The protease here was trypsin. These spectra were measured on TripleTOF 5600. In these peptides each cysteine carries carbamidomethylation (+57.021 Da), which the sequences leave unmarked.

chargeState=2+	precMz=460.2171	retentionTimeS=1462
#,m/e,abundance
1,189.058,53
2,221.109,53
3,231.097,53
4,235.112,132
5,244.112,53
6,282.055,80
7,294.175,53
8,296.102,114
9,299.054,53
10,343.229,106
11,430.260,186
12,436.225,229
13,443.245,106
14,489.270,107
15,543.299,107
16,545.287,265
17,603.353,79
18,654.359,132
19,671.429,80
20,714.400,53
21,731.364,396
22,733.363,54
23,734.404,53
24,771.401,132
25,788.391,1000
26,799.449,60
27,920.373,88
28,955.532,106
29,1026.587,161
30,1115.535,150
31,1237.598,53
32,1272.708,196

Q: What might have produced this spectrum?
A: MGWDSPVK
Probability: 99%

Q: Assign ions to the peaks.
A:
  343.23 y3
  430.26 y4
  545.29 y5
  731.36 y6
  788.39 y7

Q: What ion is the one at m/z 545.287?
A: The peak at m/z 545.287 is y5: the last 5 residues (DSPVK), charge 1+.